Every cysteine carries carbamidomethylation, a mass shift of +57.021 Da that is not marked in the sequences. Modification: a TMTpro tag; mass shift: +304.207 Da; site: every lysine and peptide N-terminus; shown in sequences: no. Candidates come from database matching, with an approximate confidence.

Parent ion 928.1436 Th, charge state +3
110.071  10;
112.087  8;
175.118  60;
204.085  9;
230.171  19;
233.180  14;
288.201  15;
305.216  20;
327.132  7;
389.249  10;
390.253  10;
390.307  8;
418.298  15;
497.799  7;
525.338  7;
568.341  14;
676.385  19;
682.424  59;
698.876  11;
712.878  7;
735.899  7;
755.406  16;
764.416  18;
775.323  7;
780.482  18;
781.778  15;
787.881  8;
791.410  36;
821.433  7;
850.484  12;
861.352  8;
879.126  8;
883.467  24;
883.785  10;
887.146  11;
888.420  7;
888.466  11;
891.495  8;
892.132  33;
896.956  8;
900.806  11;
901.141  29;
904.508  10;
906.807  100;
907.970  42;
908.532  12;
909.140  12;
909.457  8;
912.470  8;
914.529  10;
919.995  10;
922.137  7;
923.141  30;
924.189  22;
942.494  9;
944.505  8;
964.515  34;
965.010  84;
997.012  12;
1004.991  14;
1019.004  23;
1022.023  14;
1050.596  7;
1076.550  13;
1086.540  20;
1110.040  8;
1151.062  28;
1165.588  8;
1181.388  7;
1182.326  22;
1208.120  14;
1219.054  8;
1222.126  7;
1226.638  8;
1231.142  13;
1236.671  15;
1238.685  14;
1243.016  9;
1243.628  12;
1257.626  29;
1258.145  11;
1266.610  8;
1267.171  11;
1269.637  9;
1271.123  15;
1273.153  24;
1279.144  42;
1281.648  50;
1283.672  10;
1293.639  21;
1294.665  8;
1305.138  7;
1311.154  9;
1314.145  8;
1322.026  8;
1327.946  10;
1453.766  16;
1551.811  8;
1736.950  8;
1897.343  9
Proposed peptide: LEEDISSSM[Oxidation]TNSTAASRPPVTLR [highly likely]
Calculated mass: 2781.4139 Da
Matched intensity: 27%
Bond coverage: 9 of 22
Protein: Poly(rC)-binding protein 2 (PCBP2, Q15366)
Location: 79-101
Organism: Homo sapiens
Neutral mass: 2781.409 Da
Stretches of unproven order: I5-S8, T10-R17, P18-V20
Labelled peaks:
  112.087 imm. R-NH3
  175.118 y1
  288.201 y2
  305.216 whole tag
  389.249 y3
  390.307 a1
  418.298 b1
  568.341 y5-NH3
  676.385 b3
  682.424 y6
  735.899 y14^2
  791.410 b4
  906.807 p-CH4SO^3
  908.532 y8-NH3
  922.137 p-H2O^3
  1050.596 y10-NH3
  1110.040 y21-NH3^2
  1165.588 b8
  1238.685 y12-NH3
  1453.766 y14-NH3

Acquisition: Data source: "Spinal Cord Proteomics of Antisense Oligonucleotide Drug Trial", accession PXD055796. Sample from Homo sapiens. Experimental condition: run type: fraction series; material: spinal cord tissue; extract: high-pH reversed-phase peptide fraction; fraction: 60. Proteins were digested with trypsin. MS2 spectra: HCD, acquired on Orbitrap Astral.